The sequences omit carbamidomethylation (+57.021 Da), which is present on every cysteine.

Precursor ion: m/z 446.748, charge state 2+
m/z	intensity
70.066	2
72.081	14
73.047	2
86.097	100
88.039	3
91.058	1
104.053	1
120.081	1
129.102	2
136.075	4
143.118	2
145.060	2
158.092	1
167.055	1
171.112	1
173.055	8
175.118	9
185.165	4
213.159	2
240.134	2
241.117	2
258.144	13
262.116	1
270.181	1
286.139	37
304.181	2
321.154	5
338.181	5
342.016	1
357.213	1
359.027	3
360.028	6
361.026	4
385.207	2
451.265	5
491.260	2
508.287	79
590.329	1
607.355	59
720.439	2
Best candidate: DGLVGLYR
Posterior probability: 80%
Competing matches: DGIVGLYR (prob. 15%)
The I/L forms fit the peaks equally well.
Measured neutral mass: 891.481 Da
Explained peaks (top candidate):
70.066	2	?
72.081	14	imm. V
73.047	2	?
86.097	100	imm. L/I
88.039	3	a1
91.058	1	?
104.053	1	?
120.081	1	?
129.102	2	?
136.075	4	imm. Y
143.118	2	int(GL-CO)
145.060	2	a2
158.092	1	y1-NH3
167.055	1	?
171.112	1	int(GL)
173.055	8	b2
175.118	9	y1
185.165	4	int(LV-CO)
213.159	2	int(LV)
240.134	2	?
241.117	2	?
258.144	13	a3
262.116	1	?
270.181	1	int(GLV)
286.139	37	b3
304.181	2	y5++
321.154	5	y2-NH3
338.181	5	y2
342.016	1	?
357.213	1	a4
359.027	3	?
360.028	6	?
361.026	4	?
385.207	2	b4
451.265	5	y3
491.260	2	y4-NH3
508.287	79	y4
590.329	1	y5-NH3
607.355	59	y5
720.439	2	y6

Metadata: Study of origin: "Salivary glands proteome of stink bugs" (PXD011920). Recorded for this sample: material: salivary glands (mature females); extract: soluble protein, trypsin digest. The peptides come from proteins digested with trypsin. Recorded on Q Exactive Plus.